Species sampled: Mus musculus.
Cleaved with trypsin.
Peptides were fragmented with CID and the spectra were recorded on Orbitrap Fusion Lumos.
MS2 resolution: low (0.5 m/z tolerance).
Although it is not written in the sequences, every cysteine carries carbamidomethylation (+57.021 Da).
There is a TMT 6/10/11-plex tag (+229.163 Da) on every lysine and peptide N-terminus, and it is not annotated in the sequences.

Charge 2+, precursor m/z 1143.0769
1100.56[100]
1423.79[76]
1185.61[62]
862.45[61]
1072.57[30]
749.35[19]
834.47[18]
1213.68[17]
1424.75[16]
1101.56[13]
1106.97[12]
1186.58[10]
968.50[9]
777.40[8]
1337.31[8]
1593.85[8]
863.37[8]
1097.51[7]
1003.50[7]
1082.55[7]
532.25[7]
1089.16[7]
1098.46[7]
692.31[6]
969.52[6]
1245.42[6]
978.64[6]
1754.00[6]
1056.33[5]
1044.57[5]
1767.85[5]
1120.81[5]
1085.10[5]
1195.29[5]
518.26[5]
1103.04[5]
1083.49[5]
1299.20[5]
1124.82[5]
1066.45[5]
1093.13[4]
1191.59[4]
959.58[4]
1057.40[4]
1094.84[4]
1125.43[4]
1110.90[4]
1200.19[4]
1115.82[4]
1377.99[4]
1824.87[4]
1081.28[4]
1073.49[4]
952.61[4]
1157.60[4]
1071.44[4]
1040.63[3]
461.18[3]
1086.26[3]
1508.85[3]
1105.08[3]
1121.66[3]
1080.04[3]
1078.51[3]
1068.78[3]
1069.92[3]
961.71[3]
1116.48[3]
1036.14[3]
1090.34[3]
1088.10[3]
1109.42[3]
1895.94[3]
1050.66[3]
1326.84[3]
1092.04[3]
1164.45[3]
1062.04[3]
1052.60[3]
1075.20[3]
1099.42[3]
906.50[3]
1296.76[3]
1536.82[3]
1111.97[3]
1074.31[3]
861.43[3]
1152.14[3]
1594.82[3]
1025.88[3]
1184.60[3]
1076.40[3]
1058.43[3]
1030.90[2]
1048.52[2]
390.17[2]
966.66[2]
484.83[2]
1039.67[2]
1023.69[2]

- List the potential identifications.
  CAACGLPILPPEGSDETIR
Conf.: near certain

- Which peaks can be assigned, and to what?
  518.26: y4
777.40: y7
906.50: y8
1003.50: y9
1100.56: y10
1213.68: y11
1423.79: y13
1536.82: y14
1593.85: y15
1754.00: y16
1824.87: y17
1895.94: y18
390.17: b1
461.18: b2
532.25: b3
692.31: b4
749.35: b5
862.45: b6
959.58: b7
1072.57: b8
1185.61: b9
1508.85: b12
1767.85: b15
1082.55: y10-H2O
834.47: a6
1044.57: a8
863.37: b6 isotope
1073.49: b8 isotope
1101.56: y10 isotope
1186.58: b9 isotope
1424.75: y13 isotope
1594.82: y15 isotope

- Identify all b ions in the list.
  b1, b2, b3, b4, b5, b6, b7, b8, b9, b12 and b15.

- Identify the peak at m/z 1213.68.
  It is y11 at m/z 1213.68: the last 11 residues (LPPEGSDETIR), charge 1+.

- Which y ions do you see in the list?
  y4, y7, y8, y9, y10, y11, y13, y14, y15, y16, y17 and y18.